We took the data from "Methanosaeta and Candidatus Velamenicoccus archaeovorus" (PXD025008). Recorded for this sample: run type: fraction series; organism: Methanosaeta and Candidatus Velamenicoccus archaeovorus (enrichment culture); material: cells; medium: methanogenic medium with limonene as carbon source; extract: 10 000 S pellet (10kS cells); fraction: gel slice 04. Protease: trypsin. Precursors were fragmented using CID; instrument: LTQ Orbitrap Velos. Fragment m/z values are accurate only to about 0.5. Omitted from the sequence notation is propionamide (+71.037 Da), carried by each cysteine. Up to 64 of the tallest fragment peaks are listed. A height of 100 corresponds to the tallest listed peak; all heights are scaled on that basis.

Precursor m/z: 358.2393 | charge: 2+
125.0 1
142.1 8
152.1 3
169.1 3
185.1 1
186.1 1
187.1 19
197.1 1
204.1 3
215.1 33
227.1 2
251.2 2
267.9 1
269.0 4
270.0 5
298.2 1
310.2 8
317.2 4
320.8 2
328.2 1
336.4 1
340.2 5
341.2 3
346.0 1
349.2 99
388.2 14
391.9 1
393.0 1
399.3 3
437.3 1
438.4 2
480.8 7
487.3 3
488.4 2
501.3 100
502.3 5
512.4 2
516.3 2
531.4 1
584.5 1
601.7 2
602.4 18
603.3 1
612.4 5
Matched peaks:
mz,ion
501.3,y5
349.2,precursor-18^2
215.1,b2
187.1,a2 or y2-17
602.4,y6
388.2,y4
310.2,b3-18
502.3,y5+i
317.2,y3
399.3,b4
204.1,y2
603.3,y6+i
Sequence: LTLAIGK [very strong]
Mods: none
Theoretical neutral mass: 714.4640 Da
Mass error: +0.1 ppm
Explained intensity: 80%
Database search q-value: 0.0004
Observed mass: 714.464 Da